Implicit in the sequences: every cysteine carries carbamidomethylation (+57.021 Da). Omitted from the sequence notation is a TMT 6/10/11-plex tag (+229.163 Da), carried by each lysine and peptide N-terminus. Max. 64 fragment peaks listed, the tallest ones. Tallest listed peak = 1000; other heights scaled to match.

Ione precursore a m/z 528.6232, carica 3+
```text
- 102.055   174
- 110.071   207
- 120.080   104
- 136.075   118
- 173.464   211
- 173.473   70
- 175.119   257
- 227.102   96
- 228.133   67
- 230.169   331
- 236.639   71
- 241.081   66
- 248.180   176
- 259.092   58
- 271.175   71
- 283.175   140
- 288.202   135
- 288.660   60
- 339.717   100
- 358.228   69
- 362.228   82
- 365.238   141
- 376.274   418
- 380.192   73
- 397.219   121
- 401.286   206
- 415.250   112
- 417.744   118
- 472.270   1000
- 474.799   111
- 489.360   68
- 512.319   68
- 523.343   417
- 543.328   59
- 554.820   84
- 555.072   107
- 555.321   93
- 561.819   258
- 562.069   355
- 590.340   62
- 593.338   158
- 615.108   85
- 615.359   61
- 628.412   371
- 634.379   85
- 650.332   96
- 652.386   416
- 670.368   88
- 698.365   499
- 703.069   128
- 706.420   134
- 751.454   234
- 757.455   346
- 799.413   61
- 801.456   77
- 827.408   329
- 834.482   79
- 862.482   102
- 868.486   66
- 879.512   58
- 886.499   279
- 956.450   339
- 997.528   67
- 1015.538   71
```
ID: QGGPEEEVQILR - 99%
Mods: only the fixed ones | Formula: C65[13C]4H115N18[15N]O23 | Monoisotopic mass: 1582.8518 Da | Explained intensity: 46% | Backbone bonds with an ion: 10 of 11 | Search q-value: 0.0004 | Species: Chaetomium thermophilum | Order not fixed by the main ion series: V8-Q9
Assignments:
m/z 472.270: b3
m/z 698.365: b5
m/z 628.412: y5
m/z 757.455: y6
m/z 956.450: b7
m/z 230.169: tag ion
m/z 827.408: b6
m/z 886.499: y7
m/z 175.119: y1
m/z 401.286: y3
m/z 102.055: Imm-E
m/z 288.202: y2
m/z 415.250: b2
m/z 670.368: a5
m/z 271.175: y2-NH3
m/z 1015.538: y8
m/z 358.228: b1
m/z 512.319: y4-NH3
m/z 997.528: y8-H2O
m/z 868.486: y7-H2O
m/z 799.413: a6

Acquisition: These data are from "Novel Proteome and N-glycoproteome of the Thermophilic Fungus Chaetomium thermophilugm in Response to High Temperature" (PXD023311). The sample originates from Thermochaetoides thermophila. Experimental condition: strain: CGMCC 3.17990; material: mycelium; medium: CCM medium; time: 3 days growth; temperature: 30, 50 and 55 °C mixed in one TMT set; fraction: 2. Digestion of the proteins employed trypsin. Fragment spectra were generated by HCD and measured on Q Exactive Plus.